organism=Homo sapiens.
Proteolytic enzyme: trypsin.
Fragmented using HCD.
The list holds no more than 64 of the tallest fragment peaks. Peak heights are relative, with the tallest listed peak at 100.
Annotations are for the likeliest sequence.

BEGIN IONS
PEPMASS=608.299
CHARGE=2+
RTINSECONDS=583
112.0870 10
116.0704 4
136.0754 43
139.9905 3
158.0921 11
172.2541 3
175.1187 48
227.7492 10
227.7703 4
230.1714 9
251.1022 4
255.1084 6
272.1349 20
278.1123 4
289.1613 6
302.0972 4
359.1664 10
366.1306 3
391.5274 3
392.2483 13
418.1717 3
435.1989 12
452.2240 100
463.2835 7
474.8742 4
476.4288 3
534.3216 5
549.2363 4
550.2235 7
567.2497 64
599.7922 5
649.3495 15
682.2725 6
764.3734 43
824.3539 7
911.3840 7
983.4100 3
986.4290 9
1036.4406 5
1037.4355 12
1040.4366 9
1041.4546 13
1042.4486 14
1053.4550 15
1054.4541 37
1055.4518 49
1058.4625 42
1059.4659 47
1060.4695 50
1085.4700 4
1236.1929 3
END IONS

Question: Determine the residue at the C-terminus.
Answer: Residue: arginine (R).

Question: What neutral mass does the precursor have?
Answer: Evaluating 2 × (m/z − 1.00728) gives 1214.583 Da.

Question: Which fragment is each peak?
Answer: imm. R-NH3 at 112.0870, imm. Y at 136.0754, y1-NH3+ at 158.0921, y1+ at 175.1187, y2-NH3+ at 272.1349, internal YN at 278.1123, y2+ at 289.1613, internal ADD at 302.0972, b1+ at 392.2483, y3-NH3+ at 435.1989, y3+ at 452.2240, b2+ at 463.2835, b3+ at 534.3216, y4-H2O+ at 549.2363, y4-NH3+ at 550.2235, y4+ at 567.2497, prec-NH3++ at 599.7922, b4+ at 649.3495, y5+ at 682.2725, b5+ at 764.3734, y7+ at 824.3539

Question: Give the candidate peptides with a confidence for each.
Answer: {"(+304.21)-SAADDYNR": "99%"}

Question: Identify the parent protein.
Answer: Sorting nexin-6 (SNX6, Q9UNH7), residues 240 to 247.

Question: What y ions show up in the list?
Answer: y1, y2, y3, y4, y5 and y7.

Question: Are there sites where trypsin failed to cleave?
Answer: It has none.